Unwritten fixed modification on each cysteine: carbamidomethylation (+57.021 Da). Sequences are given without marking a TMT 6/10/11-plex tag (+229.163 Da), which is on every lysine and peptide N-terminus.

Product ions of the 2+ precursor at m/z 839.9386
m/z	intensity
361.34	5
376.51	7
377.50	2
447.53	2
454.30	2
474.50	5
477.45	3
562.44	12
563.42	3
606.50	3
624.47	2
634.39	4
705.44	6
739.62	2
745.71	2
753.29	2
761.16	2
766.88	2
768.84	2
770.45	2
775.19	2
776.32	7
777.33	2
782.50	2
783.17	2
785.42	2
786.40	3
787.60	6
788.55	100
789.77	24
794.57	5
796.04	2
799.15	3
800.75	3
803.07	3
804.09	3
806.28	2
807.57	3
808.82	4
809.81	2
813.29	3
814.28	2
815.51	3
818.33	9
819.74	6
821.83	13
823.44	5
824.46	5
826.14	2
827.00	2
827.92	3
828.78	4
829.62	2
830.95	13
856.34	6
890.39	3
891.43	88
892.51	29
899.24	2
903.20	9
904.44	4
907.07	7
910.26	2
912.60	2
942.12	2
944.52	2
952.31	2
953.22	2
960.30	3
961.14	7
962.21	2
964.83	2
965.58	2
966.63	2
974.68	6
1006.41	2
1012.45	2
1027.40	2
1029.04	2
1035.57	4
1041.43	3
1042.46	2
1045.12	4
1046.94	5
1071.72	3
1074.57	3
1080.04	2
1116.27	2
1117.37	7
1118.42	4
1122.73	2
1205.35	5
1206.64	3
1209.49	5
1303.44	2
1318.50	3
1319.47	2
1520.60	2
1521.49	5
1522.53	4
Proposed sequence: MLCAADPEWK 99%
Modifications: only the fixed ones; Formula: C69[13C]8H121N15[15N]2O20S2; Source protein: Urokinase-type plasminogen activator (Plau, P06869); Species: Mus musculus; Stretches of unproven order: A5-D6, P7-E8
Peak identities: 376.51 y1; 562.44 y2; 788.55 y4; 974.68 y6; 361.34 b1; 474.50 b2; 634.39 b3; 705.44 b4; 891.43 b6; 606.50 a3; 830.95 precursor-H2O^2+; 377.50 y1 isotope; 563.42 y2 isotope; 892.51 b6 isotope

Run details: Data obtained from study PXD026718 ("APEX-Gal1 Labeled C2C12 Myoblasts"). The material is from Mus musculus. Conditions of this sample: strain: C2C12; material: myoblast cells; treatment: APEX-galectin-1 proximity labeling; extract: streptavidin enrichment of biotinylated proteins. The peptides result from digestion with trypsin. Setup: Orbitrap Fusion, CID. Fragment m/z values are accurate only to about 0.5.